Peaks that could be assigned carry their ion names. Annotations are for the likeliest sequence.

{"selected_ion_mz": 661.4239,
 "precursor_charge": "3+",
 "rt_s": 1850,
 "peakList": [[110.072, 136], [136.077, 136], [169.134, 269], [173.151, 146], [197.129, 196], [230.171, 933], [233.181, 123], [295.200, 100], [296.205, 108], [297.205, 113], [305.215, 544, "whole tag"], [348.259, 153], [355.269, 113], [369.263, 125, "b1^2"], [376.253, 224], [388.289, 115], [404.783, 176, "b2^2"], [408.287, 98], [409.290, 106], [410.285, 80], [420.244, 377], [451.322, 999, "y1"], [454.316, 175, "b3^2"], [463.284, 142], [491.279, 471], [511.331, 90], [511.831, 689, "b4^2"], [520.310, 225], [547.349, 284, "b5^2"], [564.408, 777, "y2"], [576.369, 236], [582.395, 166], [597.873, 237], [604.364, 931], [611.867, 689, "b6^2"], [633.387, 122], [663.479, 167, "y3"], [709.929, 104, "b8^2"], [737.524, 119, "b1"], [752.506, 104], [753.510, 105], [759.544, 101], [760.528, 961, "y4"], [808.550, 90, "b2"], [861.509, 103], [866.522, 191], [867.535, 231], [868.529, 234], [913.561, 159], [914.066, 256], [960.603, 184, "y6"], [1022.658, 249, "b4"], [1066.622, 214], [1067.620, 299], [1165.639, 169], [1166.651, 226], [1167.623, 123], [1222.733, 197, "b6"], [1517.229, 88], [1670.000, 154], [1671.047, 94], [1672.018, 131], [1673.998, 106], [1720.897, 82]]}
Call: [+304.2071]-K[+304.2071]AVDAEPVLK[+304.2071]
Confidence: firm
Competing matches: nothing close
Chemical formula: C72[13C]21H159N15[15N]6O24
Theoretical neutral mass: 1981.2393 Da
Precursor error: +5.3 ppm
Intensity explained: 41%
Backbone bonds with an ion: 9 of 9
Source protein: Suppressor of IKBKE 1 (Sike1, Q9CPR7)
Protein positions: 120-129
Measured neutral mass: 1981.250 Da
Residues the ladder does not order: none

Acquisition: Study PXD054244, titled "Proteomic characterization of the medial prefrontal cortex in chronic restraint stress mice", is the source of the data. This sample is of Mus musculus origin. Chronic restraint stress was used to model depression in mice, and proteins of the medial prefrontal cortex were compared between stressed and control mice by TMT-labelled quantitative proteomics. Differential proteins were analysed for functional enrichment, pointing to synaptic function, autophagy and Wnt2b/beta-catenin signalling. The sample: material: medial prefrontal cortex. The digest was prepared with trypsin. What were the spectra measured on? Orbitrap Fusion Lumos.